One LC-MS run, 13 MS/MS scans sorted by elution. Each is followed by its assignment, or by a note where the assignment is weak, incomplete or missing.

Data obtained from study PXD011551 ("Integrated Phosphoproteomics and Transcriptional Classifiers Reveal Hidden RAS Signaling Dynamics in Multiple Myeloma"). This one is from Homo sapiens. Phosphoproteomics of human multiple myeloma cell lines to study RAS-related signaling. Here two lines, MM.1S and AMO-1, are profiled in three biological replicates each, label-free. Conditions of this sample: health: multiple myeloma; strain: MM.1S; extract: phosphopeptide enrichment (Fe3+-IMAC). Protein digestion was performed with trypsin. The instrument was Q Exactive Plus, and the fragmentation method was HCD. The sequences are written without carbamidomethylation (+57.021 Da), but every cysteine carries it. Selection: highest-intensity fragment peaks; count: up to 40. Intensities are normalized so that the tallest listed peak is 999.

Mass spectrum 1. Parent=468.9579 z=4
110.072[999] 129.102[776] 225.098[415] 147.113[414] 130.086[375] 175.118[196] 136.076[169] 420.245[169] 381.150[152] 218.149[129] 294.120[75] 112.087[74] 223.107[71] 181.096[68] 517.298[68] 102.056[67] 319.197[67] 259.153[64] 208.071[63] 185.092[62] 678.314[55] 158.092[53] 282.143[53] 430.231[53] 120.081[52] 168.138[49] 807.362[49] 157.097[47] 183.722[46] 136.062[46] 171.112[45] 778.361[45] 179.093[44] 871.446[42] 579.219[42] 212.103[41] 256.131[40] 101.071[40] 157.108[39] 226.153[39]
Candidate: SHSS(ph)PSLHQDEAPTTAK
Conf.: about even
Runners-up: SHS(ph)SPSLHQDEAPTTAK, less likely; SHSSPS(ph)LHQDEAPTTAK, less likely
These differ only in where the modification sits.
Taxon: Homo sapiens
Fragment matches (first sequence):
m/z 101.071: Imm-Q
m/z 102.056: Imm-E
m/z 110.072: Imm-H
m/z 129.102: y1-H2O
m/z 130.086: y1-NH3
m/z 147.113: y1
m/z 157.097: internal PS-CO
m/z 185.092: internal PS
m/z 218.149: y2
m/z 225.098: b2
m/z 259.153: y5^2
m/z 294.120: b3-H2O
m/z 319.197: y3
m/z 381.150: b4-H3PO4
m/z 420.245: y4
m/z 517.298: y5
m/z 678.314: b7-H3PO4

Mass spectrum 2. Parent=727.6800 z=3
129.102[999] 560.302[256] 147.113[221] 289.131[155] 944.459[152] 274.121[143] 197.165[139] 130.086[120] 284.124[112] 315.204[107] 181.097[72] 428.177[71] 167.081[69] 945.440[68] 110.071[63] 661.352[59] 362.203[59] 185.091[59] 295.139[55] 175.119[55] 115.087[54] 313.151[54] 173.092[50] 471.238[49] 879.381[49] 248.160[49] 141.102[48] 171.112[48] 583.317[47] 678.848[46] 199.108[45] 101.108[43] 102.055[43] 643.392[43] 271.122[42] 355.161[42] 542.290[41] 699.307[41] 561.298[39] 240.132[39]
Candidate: KILCKS(ph)PQSDPADTPTNTK
Conf.: more likely than not
Runners-up: KILCKSPQS(ph)DPADTPTNTK, less likely
These differ only in where the modification sits.
Taxon: Homo sapiens
Fragment matches (first sequence):
m/z 101.108: a1
m/z 129.102: y1-H2O
m/z 130.086: y1-NH3
m/z 147.113: y1
m/z 173.092: y3-NH3^2
m/z 248.160: y2
m/z 284.124: internal DPA
m/z 295.139: internal PQS-H2O
m/z 313.151: internal PQS
m/z 362.203: y3
m/z 428.177: internal PQSD
m/z 542.290: y5-H2O
m/z 560.302: y5
m/z 643.392: b5
m/z 661.352: y6
m/z 944.459: y9

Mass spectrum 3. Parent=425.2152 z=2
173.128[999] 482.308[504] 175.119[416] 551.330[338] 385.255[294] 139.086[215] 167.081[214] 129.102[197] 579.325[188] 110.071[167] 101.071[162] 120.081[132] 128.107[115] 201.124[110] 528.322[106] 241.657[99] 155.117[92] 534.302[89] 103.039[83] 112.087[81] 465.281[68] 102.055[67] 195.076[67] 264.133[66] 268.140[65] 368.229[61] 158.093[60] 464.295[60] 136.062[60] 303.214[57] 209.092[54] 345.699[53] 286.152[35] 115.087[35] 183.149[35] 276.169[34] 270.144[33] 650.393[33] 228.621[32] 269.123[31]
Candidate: TVS(ph)PPIR
Conf.: almost certain
Precursor error: +0.2 ppm
Taxon: Homo sapiens
Residues whose order the peaks leave open: T1-V2, P5-I6
Fragment matches:
m/z 112.087: Imm-R-NH3
m/z 158.093: y1-NH3
m/z 173.128: a2
m/z 175.119: y1
m/z 201.124: b2
m/z 241.657: y4^2
m/z 270.144: b3-H3PO4
m/z 276.169: y5-H3PO4^2
m/z 368.229: y3-NH3
m/z 385.255: y3
m/z 464.295: y4-H2O
m/z 465.281: y4-NH3
m/z 482.308: y4
m/z 551.330: y5-H3PO4
m/z 650.393: y6-H3PO4

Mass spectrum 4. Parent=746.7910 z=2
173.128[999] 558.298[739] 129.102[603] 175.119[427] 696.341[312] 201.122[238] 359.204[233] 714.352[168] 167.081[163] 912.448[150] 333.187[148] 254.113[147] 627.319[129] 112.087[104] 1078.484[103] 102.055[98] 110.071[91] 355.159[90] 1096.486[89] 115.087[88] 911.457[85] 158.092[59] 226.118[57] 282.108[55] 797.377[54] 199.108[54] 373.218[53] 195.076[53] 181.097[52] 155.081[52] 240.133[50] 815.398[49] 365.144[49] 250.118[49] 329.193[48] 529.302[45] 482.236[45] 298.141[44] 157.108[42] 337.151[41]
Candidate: SLDS(ph)PTSS(ph)PGAGTR
Conf.: highly likely
Precursor error: +2.1 ppm
Taxon: Homo sapiens
Residues whose order the peaks leave open: S1-L2, D3-S8, P9-A11, G12-T13
Fragment matches:
m/z 112.087: Imm-R-NH3
m/z 155.081: internal PG
m/z 157.108: y1-H2O
m/z 158.092: y1-NH3
m/z 173.128: a2
m/z 175.119: y1
m/z 181.097: internal PT-H2O
m/z 199.108: internal PT
m/z 201.122: b2
m/z 226.118: internal PGA
m/z 298.141: b3-H2O
m/z 333.187: y3
m/z 558.298: y6
m/z 627.319: y7-H3PO4
m/z 714.352: y8-H3PO4
m/z 815.398: y9-H3PO4
m/z 912.448: y10-H3PO4

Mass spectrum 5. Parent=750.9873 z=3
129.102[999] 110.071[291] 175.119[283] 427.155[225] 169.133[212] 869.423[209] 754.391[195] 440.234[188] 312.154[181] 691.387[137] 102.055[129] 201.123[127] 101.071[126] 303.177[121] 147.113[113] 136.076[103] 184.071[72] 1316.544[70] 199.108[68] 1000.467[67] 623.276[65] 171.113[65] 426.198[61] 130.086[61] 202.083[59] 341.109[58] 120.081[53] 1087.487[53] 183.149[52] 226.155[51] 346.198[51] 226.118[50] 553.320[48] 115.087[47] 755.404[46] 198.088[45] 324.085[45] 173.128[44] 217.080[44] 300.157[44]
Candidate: NSQDIT(ph)PVDNSMDSNIHQR
Conf.: more likely than not
Runners-up: NS(ph)QDITPVDNSMDSNIHQR, less likely
These differ only in where the modification sits.
Taxon: Homo sapiens
Fragment matches (first sequence):
m/z 101.071: Imm-Q
m/z 110.071: Imm-H
m/z 175.119: y1
m/z 184.071: b2-H2O
m/z 202.083: b2
m/z 303.177: y2
m/z 312.154: internal PVD
m/z 426.198: internal PVDN
m/z 427.155: b4-H2O
m/z 440.234: y3
m/z 553.320: y4
m/z 754.391: y6
m/z 869.423: y7
m/z 1000.467: y8
m/z 1087.487: y9
m/z 1316.544: y11

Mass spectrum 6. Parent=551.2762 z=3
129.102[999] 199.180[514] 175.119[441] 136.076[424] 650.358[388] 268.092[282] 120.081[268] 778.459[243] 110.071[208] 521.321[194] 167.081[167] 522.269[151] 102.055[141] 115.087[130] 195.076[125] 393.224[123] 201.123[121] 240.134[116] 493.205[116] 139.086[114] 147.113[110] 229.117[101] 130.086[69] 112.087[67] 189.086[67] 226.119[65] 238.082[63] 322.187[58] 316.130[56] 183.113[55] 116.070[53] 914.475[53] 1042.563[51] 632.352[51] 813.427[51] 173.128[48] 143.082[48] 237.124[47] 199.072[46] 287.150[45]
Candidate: LLDT(ph)STYKEAFRK
Conf.: about even
Runners-up: LLDTS(ph)TYKEAFRK, about even
These differ only in where the modification sits.
Taxon: Homo sapiens
Fragment matches (first sequence):
m/z 102.055: Imm-E
m/z 112.087: Imm-R-NH3
m/z 120.081: Imm-F
m/z 129.102: y1-H2O
m/z 130.086: y1-NH3
m/z 136.076: Imm-Y
m/z 147.113: y1
m/z 199.180: a2
m/z 521.321: y4
m/z 632.352: y5-H2O
m/z 650.358: y5
m/z 778.459: y6
m/z 1042.563: y8

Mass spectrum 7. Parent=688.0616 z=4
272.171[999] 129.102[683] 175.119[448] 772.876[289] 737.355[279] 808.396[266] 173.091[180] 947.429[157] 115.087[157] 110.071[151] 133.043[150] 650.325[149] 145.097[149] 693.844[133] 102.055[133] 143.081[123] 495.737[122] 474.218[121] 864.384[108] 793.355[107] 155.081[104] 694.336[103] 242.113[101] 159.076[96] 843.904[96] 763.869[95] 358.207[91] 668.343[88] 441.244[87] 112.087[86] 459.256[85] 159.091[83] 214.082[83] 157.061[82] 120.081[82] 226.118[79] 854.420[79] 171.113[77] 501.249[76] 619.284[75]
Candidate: KASATCSSATAAASSGLEEWTSRS(ph)PR
Conf.: highly likely
Runners-up: KASATCSSATAAASSGLEEWTS(ph)RSPR, less likely
These differ only in where the modification sits.
Precursor error: -0.1 ppm
Taxon: Homo sapiens
Residues whose order the peaks leave open: K1-A4, T10-S24
Fragment matches (first sequence):
m/z 102.055: Imm-E
m/z 112.087: Imm-R-NH3
m/z 115.087: internal AA-CO
m/z 133.043: Imm-C(cam)
m/z 143.081: internal AA
m/z 145.097: internal AT-CO
m/z 155.081: internal AT-H2O
m/z 159.076: internal AS
m/z 159.091: Imm-W
m/z 171.113: internal GL
m/z 173.091: internal AT
m/z 175.119: y1
m/z 272.171: y2
m/z 358.207: b4
m/z 441.244: b5-H2O
m/z 459.256: b5
m/z 474.218: b10-H2O^2
m/z 619.284: b6
m/z 650.325: y11-H3PO4^2
m/z 693.844: y12-H3PO4^2
m/z 737.355: y13-H3PO4^2
m/z 772.876: y14-H3PO4^2
m/z 793.355: b8
m/z 808.396: y15-H3PO4^2
m/z 843.904: y16-H3PO4^2
m/z 864.384: b9
m/z 947.429: b10-H2O

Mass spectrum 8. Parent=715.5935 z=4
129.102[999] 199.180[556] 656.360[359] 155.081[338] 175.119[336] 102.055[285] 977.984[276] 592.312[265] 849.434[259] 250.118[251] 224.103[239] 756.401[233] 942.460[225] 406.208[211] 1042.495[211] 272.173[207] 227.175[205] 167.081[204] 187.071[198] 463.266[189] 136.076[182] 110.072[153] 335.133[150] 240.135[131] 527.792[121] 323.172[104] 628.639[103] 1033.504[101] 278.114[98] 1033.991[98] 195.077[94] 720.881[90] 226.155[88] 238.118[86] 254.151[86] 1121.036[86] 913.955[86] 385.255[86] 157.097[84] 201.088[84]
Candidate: LLES(ph)PGVEAGEGEAEKEEAGAQGRPLR
Conf.: almost certain
Precursor error: +0.1 ppm
Taxon: Homo sapiens
Residues whose order the peaks leave open: E3-V7, G12-E13, A19-R24, P25-L26
Fragment matches:
m/z 102.055: Imm-E
m/z 129.102: internal GV-CO
m/z 155.081: internal PG
m/z 157.097: internal GV
m/z 175.119: y1
m/z 187.071: internal GE
m/z 199.180: a2
m/z 201.088: internal EA
m/z 227.175: b2
m/z 254.151: internal PGV
m/z 385.255: y3
m/z 463.266: y9^2
m/z 527.792: y10^2
m/z 592.312: y11^2
m/z 628.639: y18^3
m/z 656.360: y12^2
m/z 720.881: y13^2
m/z 756.401: y14^2
m/z 849.434: y16^2
m/z 913.955: y17^2
m/z 942.460: y18^2
m/z 977.984: y19^2
m/z 1033.504: y20-H2O^2
m/z 1033.991: y20-NH3^2
m/z 1042.495: y20^2

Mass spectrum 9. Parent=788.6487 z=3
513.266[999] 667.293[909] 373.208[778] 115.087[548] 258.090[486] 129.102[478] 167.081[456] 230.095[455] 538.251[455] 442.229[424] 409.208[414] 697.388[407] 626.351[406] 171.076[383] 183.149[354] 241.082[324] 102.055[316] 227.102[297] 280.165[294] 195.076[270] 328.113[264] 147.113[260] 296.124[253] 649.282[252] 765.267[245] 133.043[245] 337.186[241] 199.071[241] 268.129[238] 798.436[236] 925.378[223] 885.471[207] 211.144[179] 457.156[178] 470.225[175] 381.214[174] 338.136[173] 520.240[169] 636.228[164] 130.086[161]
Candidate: EEPLS(ph)EEEPCTSTAIAS(ph)PEK
Conf.: highly likely
Runners-up: EEPLSEEEPCT(ph)STAIAS(ph)PEK, less likely
These differ only in where the modification sits.
Precursor error: +3.3 ppm
Taxon: Homo sapiens
Residues whose order the peaks leave open: E1-S5, E7-S17, P18-E19
Fragment matches (first sequence):
m/z 102.055: a1
m/z 129.102: y1-H2O
m/z 130.086: y1-NH3
m/z 133.043: Imm-C(cam)
m/z 147.113: y1
m/z 183.149: internal PL-CO
m/z 211.144: internal PL
m/z 227.102: internal EP
m/z 230.095: internal PC-CO
m/z 241.082: b2-H2O
m/z 258.090: internal PC
m/z 338.136: b3-H2O
m/z 373.208: y3
m/z 442.229: y4-H3PO4
m/z 513.266: y5-H3PO4
m/z 538.251: b5-H3PO4
m/z 626.351: y6-H3PO4
m/z 636.228: b5
m/z 667.293: b6-H3PO4
m/z 697.388: y7-H3PO4
m/z 765.267: b6
m/z 798.436: y8-H3PO4
m/z 885.471: y9-H3PO4
m/z 925.378: b8-H3PO4

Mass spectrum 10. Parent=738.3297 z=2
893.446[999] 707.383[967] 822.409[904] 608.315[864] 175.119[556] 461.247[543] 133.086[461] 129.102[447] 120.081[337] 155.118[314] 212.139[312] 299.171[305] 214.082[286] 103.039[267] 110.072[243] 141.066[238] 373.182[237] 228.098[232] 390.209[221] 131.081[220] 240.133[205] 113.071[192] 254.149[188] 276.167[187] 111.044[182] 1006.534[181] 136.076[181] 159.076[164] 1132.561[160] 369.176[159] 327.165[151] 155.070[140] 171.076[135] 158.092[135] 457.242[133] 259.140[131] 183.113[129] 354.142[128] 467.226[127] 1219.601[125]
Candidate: GTSGS(ph)LADVFANTR
Conf.: more likely than not
Runners-up: GTS(ph)GSLADVFANTR, less likely
These differ only in where the modification sits.
Taxon: Homo sapiens
Fragment matches (first sequence):
m/z 120.081: Imm-F
m/z 131.081: a2
m/z 141.066: b2-H2O
m/z 158.092: y1-NH3
m/z 159.076: b2
m/z 175.119: y1
m/z 228.098: b3-H2O
m/z 259.140: y2-NH3
m/z 276.167: y2
m/z 373.182: y3-NH3
m/z 390.209: y3
m/z 461.247: y4
m/z 608.315: y5
m/z 707.383: y6
m/z 822.409: y7
m/z 893.446: y8
m/z 1006.534: y9
m/z 1219.601: y12-H3PO4

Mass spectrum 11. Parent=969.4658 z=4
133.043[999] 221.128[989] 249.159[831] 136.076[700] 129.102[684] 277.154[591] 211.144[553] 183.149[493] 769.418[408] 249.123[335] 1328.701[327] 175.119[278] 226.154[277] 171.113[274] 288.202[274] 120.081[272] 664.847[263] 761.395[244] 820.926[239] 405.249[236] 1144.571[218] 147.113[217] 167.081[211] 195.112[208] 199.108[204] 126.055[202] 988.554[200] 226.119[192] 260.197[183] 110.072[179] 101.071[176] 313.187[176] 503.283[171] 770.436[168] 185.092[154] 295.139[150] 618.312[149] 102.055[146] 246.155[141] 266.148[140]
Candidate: TFCPPPLPKPSSTTPTPLVSETGGNS(ph)PSDKVDNELK
Conf.: less likely
Runners-up: TFCPPPLPKPSSTT(ph)PTPLVSETGGNSPSDKVDNELK, less likely; TFCPPPLPKPSSTTPT(ph)PLVSETGGNSPSDKVDNELK, less likely
These differ only in where the modification sits.
Fragment matches (first sequence):
m/z 102.055: Imm-E
m/z 120.081: Imm-F
m/z 129.102: y1-H2O
m/z 133.043: Imm-C(cam)
m/z 147.113: y1
m/z 221.128: a2
m/z 249.123: b2
m/z 260.197: y2
m/z 503.283: y4
m/z 618.312: y5

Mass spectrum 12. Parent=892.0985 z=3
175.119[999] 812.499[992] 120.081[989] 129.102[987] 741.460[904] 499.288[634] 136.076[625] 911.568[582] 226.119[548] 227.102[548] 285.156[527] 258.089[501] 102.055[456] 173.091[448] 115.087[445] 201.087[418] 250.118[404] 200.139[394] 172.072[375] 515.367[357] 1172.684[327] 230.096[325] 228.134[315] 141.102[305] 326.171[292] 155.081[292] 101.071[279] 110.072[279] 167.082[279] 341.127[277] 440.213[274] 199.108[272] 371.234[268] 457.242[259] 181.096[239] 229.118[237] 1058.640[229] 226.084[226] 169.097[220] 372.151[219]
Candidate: AENGLLMT(ph)PCYTANFVAPEVLKR
Conf.: less likely
Runners-up: AENGLLMTPCY(ph)TANFVAPEVLKR, less likely; AENGLLMTPCYT(ph)ANFVAPEVLKR, less likely
These differ only in where the modification sits.
Fragment matches (first sequence):
m/z 102.055: Imm-E
m/z 120.081: Imm-F
m/z 136.076: Imm-Y
m/z 141.102: internal AP-CO
m/z 169.097: internal AP
m/z 172.072: internal NG
m/z 173.091: a2
m/z 175.119: y1
m/z 199.108: internal PE-CO
m/z 200.139: y3-NH3^2
m/z 201.087: b2
m/z 227.102: internal PE
m/z 229.118: internal EV
m/z 230.096: internal PC-CO
m/z 258.089: internal PC
m/z 285.156: internal NGL
m/z 326.171: internal PEV
m/z 371.234: y6^2
m/z 372.151: b4
m/z 515.367: y4
m/z 741.460: y6
m/z 812.499: y7
m/z 911.568: y8
m/z 1058.640: y9
m/z 1172.684: y10

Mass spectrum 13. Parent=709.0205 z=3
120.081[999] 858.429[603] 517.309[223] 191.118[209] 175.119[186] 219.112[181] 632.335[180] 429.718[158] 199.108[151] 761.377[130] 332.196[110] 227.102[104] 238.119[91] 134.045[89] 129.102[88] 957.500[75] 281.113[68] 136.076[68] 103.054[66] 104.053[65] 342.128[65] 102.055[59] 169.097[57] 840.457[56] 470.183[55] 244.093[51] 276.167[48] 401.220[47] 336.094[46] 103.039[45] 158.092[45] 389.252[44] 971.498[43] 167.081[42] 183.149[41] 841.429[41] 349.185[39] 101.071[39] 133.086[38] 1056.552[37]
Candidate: AFLASLS(ph)PAMVVPEDQLTR
Conf.: highly likely
Runners-up: AFLAS(ph)LSPAMVVPEDQLTR, less likely
These differ only in where the modification sits.
Precursor error: +3.3 ppm
Taxon: Homo sapiens
Residues whose order the peaks leave open: A1-F2, A4-V11
Fragment matches (first sequence):
m/z 101.071: Imm-Q
m/z 102.055: Imm-E
m/z 104.053: Imm-M
m/z 120.081: Imm-F
m/z 158.092: y1-NH3
m/z 169.097: internal PA
m/z 175.119: y1
m/z 191.118: a2
m/z 199.108: internal PE-CO
m/z 219.112: b2
m/z 227.102: internal PE
m/z 244.093: internal DQ
m/z 276.167: y2
m/z 332.196: b3
m/z 336.094: internal S(ph)PA
m/z 342.128: internal PED
m/z 389.252: y3
m/z 401.220: internal AMVV
m/z 429.718: y7^2
m/z 517.309: y4
m/z 632.335: y5
m/z 761.377: y6
m/z 840.457: b9-H3PO4
m/z 858.429: y7
m/z 957.500: y8
m/z 971.498: b10-H3PO4